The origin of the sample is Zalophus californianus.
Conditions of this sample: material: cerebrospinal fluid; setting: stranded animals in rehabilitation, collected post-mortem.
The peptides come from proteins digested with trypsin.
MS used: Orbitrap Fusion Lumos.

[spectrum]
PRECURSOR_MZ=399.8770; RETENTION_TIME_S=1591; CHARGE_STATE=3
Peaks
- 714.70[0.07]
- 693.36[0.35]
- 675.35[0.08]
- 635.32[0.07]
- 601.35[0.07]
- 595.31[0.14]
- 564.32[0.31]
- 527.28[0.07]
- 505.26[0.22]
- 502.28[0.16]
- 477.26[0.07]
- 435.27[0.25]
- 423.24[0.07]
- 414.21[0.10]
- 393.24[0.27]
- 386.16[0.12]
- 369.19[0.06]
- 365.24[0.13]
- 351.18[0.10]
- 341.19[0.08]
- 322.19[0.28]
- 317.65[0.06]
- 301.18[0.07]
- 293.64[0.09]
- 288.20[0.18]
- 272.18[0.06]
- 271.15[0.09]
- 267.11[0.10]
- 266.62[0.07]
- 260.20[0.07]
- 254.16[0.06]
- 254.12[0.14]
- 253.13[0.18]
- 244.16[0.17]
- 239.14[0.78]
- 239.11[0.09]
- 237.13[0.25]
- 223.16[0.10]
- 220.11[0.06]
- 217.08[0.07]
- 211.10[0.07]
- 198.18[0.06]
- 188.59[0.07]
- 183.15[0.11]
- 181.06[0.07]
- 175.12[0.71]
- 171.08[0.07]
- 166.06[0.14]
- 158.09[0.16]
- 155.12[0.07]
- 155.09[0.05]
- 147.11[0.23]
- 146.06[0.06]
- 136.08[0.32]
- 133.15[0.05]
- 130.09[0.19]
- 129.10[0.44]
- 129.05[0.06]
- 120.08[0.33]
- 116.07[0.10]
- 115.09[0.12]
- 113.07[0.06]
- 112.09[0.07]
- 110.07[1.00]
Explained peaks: 110.07: immonium H, 112.09: immonium R-NH3, 120.08: immonium F, 158.09: y1-NH3, 175.12: y1, 253.13: b4++, 254.12: b2-NH3, 271.15: b2, 317.65: b5++, 351.18: b3-NH3, 435.27: y3, 505.26: b4, 564.32: y4, 675.35: y5-H2O, 693.36: y5
Possible sequences:
1. NRPHEEFLR (confidence 0.99)
Modified residues: none; Formula: C52H80N18O15; Calculated monoisotopic mass: 1196.6051 Da; Precursor error: +3.4 ppm; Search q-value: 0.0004; Protein's organism: Zalophus californianus; Precursor neutral mass: 1196.609 Da; Residues the ladder does not order: N1-R2, P3-H4, F7-L8